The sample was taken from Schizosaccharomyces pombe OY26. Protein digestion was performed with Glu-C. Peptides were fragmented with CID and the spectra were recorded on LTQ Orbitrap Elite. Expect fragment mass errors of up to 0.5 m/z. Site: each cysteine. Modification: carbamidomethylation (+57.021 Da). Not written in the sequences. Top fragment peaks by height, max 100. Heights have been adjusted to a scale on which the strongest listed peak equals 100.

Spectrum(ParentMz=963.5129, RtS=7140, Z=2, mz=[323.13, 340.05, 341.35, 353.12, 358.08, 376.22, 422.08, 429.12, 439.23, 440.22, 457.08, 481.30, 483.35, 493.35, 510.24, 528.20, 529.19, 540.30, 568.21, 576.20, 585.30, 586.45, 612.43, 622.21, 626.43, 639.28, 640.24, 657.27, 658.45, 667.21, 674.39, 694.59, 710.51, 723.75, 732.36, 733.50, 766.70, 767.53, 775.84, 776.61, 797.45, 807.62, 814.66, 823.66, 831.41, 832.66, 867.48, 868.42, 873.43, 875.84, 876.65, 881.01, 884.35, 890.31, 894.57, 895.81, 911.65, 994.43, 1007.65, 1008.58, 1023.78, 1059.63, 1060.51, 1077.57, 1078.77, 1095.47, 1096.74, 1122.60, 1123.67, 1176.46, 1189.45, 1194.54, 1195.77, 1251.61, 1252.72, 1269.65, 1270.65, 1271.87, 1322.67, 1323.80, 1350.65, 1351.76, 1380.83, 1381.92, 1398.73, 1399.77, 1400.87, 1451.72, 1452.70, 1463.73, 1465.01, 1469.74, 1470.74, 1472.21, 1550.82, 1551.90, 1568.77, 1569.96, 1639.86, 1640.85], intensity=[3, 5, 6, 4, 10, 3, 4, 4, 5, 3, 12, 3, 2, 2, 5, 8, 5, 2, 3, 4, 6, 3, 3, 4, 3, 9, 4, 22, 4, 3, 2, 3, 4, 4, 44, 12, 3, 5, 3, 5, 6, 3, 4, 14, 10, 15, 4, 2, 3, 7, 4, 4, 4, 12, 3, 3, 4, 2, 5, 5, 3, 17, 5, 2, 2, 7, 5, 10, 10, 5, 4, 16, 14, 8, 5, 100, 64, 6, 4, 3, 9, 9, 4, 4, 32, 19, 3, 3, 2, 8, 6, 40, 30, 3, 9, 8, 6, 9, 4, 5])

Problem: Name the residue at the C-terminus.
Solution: Glutamate, E.

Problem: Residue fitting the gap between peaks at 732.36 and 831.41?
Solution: gap=99.05; residue=valine (V); residue mass=99.07

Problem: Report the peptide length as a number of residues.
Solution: The peptide has 18 residues.

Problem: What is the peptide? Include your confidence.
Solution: SAQAVAEPLDLVRLSLDE
Posterior probability: 99%

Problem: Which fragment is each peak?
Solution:
ion	m/z
y3	376.22
y5	576.20
y6	732.36
y7	831.41
y9	1059.63
y11	1269.65
y12	1398.73
y13	1469.74
y14	1568.77
y15	1639.86
b4	358.08
b5	457.08
b6	528.20
b7	657.27
b9	867.48
b11	1095.47
b12	1194.54
b13	1350.65
b14	1463.73
b15	1550.82
b16 2+	832.66
y11-H2O	1251.61
y13-H2O	1451.72
b4-H2O	340.05
b5-H2O	439.23
b6-H2O	510.24
b7-H2O	639.28
b11-H2O	1077.57
a5	429.12
a13	1322.67
b7 iso1	658.45
y6 iso1	733.50
b9 iso1	868.42
y9 iso1	1060.51
y11 iso1	1270.65
b13 iso1	1351.76
y12 iso1	1399.77
y13 iso1	1470.74
b15 iso1	1551.90

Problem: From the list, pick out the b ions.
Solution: b4, b5, b6, b7, b9, b11, b12, b13, b14, b15 and b16.

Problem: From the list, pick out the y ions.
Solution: y3, y5, y6, y7, y9, y11, y12, y13, y14 and y15.